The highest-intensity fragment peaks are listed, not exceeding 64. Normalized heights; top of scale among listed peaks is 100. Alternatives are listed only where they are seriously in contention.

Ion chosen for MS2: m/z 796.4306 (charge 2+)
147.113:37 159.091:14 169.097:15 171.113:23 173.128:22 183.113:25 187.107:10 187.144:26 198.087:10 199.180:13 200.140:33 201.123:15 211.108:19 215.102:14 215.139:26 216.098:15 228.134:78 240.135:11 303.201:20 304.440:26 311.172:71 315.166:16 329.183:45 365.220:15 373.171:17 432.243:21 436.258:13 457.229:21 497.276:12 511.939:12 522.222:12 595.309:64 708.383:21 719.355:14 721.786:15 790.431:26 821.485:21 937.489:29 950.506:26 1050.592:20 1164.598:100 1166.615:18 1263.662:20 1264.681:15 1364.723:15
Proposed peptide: LNTVDVELIYEGVK
Probability: 99%
Not ruled out: none
Precursor error: -2.4 ppm
Explained intensity: 67%
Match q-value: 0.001
Protein match: Acetyl-CoA carboxylase 1 (ACACA, Q13085)
Protein positions: 667-680
Precursor neutral mass: 1590.847 Da
Termini: one end was not made by the enzyme
Annotation: 147.11 = y1, 303.20 = y3, 432.24 = y4, 595.31 = y5, 708.38 = y6, 821.49 = y7, 950.51 = y8, 1164.60 = y10, 1263.66 = y11, 1364.72 = y12, 228.13 = b2, 329.18 = b3, 211.11 = b2-NH3, 311.17 = b3-H2O, 200.14 = a2, 173.13 = TV-CO internal, 183.11 = TV-H2O internal, 187.11 = VD-CO internal, 198.09 = NT-H2O internal, 201.12 = TV internal, 215.10 = VD internal, 216.10 = NT internal, 315.17 = NTV internal, 457.23 = DVEL internal

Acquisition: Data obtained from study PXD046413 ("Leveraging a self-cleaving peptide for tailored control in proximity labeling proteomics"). Sample species: Homo sapiens. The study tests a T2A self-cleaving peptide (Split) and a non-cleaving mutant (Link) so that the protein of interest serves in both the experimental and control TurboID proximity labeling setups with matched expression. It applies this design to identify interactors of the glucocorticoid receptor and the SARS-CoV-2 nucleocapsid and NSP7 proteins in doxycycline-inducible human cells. Experimental condition: material: cells; extract: streptavidin pull-down of biotinylated proteins. The digestion used trypsin. Mass spectrometer: Q Exactive HF. Fragment peaks have been charge-reduced to 1+ wherever their charge could be determined.